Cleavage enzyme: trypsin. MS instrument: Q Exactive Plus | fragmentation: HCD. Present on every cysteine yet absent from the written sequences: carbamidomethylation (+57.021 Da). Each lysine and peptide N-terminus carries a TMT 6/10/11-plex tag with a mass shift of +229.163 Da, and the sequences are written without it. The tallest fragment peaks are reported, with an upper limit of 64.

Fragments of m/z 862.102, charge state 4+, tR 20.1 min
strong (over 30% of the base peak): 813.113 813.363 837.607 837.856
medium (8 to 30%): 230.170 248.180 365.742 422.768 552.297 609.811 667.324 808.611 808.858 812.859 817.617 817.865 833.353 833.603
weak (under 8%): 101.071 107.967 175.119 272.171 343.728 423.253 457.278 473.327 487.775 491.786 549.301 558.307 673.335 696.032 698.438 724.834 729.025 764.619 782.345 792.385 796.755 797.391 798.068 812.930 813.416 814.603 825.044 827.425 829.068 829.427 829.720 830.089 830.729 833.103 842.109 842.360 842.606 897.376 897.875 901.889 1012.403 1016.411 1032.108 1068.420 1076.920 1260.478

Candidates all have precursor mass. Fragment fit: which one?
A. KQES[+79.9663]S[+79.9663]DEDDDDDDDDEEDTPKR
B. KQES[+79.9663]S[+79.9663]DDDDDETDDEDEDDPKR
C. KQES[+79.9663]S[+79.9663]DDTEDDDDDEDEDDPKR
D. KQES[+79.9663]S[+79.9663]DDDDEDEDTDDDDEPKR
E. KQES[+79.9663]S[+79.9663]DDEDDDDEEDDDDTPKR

Option A. Number of matched b and y ions: 13 for A, 4 for B, 3 for C, 4 for D and 8 for E.

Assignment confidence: high
Fragment assignments: 101.071 [immonium Q]; 175.119 [y1]; 230.170 [tag ion]; 365.742 [y4++]; 422.768 [b3++]; 423.253 [y5++]; 457.278 [b4-H3PO4++]; 487.775 [y6++]; 552.297 [y7++]; 609.811 [y8++]; 667.324 [y9++]; 724.834 [y10++]; 782.345 [y11++]; 837.607 [parent-H3PO4++++]; 837.856 [parent-H3PO4++++ M+1]; 897.376 [y13++]; 897.875 [y13++ M+1]; 1012.403 [y15++]; 1068.420 [y16-NH3++]; 1076.920 [y16++]